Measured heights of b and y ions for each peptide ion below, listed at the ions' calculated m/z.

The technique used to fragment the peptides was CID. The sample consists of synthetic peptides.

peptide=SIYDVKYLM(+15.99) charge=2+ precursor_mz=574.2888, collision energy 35
<166.053, 2> y1
<201.123, 18> b2
<279.137, 5> y2
<364.187, 6> b3
<442.201, 7> y3
<474.231, 40> y7++
<479.214, 8> b4
<491.766, 1> b8++
<530.773, 10> y8++
<669.364, 10> y5
<706.377, 3> b6
<784.391, 22> y6
<869.440, 4> b7
<947.454, 100> y7
<982.524, 15> b8

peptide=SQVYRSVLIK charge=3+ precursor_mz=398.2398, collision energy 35
<216.098, 14> b2
<315.166, 2> b3
<358.245, 2> y6++
<373.281, 4> y3
<439.777, 16> y7++
<472.349, 1> y4
<489.311, 100> y8++
<553.340, 3> y9++

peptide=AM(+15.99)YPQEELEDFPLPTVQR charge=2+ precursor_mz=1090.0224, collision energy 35
<382.143, 2> b3
<402.246, 5> y3
<503.294, 2> y4
<600.346, 74> y5
<601.314, 25> y10++
<607.254, 1> b5
<713.430, 5> y6
<736.297, 4> b6
<810.483, 100> y7
<865.340, 5> b7
<899.455, 51> y15++
<957.552, 41> y8
<978.424, 10> b8
<980.986, 50> y16++
<1054.504, 3> y17++
<1072.579, 24> y9
<1107.466, 6> b9
<1201.621, 18> y10
<1222.493, 19> b10
<1314.705, 12> y11
<1369.562, 31> b11
<1443.748, 8> y12
<1466.614, 2> b12
<1572.790, 4> y13
<1579.698, 23> b13
<1777.799, 2> b15
<1797.902, 8> y15
<1876.867, 2> b16

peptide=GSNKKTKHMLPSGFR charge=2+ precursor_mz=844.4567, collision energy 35
<379.209, 2> y3
<387.199, 4> b4
<466.241, 2> y4
<515.294, 9> b5
<536.790, 1> y9++
<563.294, 55> y5
<587.313, 1> y10++
<616.341, 12> b6
<651.361, 13> y11++
<676.378, 23> y6
<715.408, 20> y12++
<744.436, 27> b7
<757.401, 4> b14++
<772.430, 11> y13++
<807.418, 39> y7
<815.946, 4> y14++
<881.495, 4> b8
<944.477, 100> y8
<1012.536, 11> b9
<1072.572, 28> y9
<1125.620, 38> b10
<1173.620, 55> y10
<1222.672, 2> b11
<1301.715, 23> y11
<1513.794, 6> b14

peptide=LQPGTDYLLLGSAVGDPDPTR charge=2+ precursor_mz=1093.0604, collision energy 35
<373.219, 9> y3
<585.299, 25> y5
<700.326, 5> y6
<757.348, 14> y7
<856.416, 8> y8
<888.446, 3> b8
<927.453, 4> y9
<972.489, 100> y19++
<1001.530, 6> b9
<1014.485, 7> y10
<1071.506, 23> y11
<1114.614, 7> b10
<1171.636, 3> b11
<1184.591, 8> y12
<1258.668, 2> b12
<1297.675, 5> y13
<1329.705, 2> b13
<1410.759, 3> y14
<1428.773, 8> b14
<1485.795, 3> b15
<1573.822, 3> y15
<1600.822, 7> b16
<1812.901, 2> b18
<1943.971, 3> y19

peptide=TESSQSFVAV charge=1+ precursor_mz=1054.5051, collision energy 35
<318.130, 1> b3
<405.162, 2> b4
<522.292, 1> y5
<533.220, 11> b5
<620.252, 9> b6
<650.351, 5> y6
<737.383, 8> y7
<767.321, 25> b7
<824.415, 5> y8
<866.389, 100> b8
<937.426, 65> b9

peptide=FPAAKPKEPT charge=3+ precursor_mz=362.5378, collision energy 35
<120.066, 27> y1
<217.118, 17> y2
<245.128, 9> b2
<258.152, 4> b5++
<286.158, 14> y5++
<316.166, 2> b3
<385.724, 2> y7++
<387.203, 4> b4
<421.243, 60> y8++
<435.248, 4> b8++
<469.769, 100> y9++
<474.256, 1> y4
<483.774, 9> b9++
<515.298, 3> b5
<571.309, 10> y5

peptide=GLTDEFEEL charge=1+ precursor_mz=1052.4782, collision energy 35
<387.187, 2> b4
<516.230, 7> b5
<537.255, 5> y4
<663.298, 14> b6
<666.298, 2> y5
<781.325, 4> y6
<792.341, 33> b7
<882.373, 6> y7
<921.384, 100> b8
<995.457, 1> y8

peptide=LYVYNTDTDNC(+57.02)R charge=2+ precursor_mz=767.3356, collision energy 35
<277.155, 45> b2
<335.150, 7> y2
<376.223, 35> b3
<449.193, 18> y3
<498.196, 1> y8++
<539.286, 10> b4
<564.219, 17> y4
<579.728, 5> y9++
<629.262, 44> y10++
<653.329, 13> b5
<665.267, 33> y5
<710.794, 6> y11++
<754.377, 12> b6
<780.294, 48> y6
<869.404, 12> b7
<881.342, 54> y7
<970.452, 5> b8
<995.385, 74> y8
<1085.479, 9> b9
<1158.448, 100> y9
<1199.521, 3> b10
<1257.516, 38> y10
<1359.552, 3> b11

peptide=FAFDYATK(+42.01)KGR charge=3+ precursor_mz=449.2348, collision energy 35
<219.113, 12> b2
<433.248, 6> y7++
<490.762, 6> y8++
<564.296, 100> y9++
<599.814, 18> y10++

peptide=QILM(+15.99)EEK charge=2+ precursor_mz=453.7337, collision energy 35
<242.150, 17> b2
<276.155, 33> y2
<333.162, 100> y5++
<405.198, 100> y3
<552.233, 83> y4
<631.312, 50> b5
<665.317, 83> y5